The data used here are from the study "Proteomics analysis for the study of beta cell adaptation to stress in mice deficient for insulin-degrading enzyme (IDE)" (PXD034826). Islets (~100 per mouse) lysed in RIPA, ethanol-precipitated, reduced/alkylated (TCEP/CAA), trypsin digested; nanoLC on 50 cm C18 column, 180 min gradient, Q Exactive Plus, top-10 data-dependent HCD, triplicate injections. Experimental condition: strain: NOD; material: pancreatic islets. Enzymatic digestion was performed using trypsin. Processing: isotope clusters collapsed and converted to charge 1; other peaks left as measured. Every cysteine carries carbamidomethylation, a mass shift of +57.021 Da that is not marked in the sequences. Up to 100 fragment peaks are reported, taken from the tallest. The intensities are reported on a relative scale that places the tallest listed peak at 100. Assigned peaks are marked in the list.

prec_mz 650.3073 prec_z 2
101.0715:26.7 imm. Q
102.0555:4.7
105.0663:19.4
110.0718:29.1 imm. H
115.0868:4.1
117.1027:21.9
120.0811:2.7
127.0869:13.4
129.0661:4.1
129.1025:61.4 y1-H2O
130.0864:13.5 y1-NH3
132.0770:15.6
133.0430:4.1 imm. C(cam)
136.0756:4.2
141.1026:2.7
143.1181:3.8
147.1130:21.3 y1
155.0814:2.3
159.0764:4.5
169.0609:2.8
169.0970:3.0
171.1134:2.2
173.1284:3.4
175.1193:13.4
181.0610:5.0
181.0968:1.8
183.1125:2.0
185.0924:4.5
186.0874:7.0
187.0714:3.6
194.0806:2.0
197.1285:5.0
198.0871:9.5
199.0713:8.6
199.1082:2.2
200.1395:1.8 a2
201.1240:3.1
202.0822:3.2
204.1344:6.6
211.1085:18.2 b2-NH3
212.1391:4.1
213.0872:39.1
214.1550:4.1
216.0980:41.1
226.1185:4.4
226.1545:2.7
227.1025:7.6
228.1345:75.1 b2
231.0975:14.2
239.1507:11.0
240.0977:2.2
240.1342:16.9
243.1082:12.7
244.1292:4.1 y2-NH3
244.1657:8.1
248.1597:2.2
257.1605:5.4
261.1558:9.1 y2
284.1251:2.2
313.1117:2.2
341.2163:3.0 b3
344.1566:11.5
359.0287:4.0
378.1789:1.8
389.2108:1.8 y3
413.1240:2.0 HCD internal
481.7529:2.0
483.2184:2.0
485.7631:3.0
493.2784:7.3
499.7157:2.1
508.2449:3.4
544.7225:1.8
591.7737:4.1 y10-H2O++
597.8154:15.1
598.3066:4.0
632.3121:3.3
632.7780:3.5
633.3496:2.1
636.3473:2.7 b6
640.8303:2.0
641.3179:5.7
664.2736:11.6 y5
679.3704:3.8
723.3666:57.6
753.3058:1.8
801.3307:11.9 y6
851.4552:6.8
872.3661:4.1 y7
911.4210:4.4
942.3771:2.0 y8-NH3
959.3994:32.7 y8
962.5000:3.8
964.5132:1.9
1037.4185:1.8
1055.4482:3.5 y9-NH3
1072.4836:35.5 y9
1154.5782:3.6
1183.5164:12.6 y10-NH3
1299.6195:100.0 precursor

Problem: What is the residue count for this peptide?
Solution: It contains 11 residues.

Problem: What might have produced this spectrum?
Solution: VQISAHCDQNK
Confidence in the match: very strong
Other contenders: none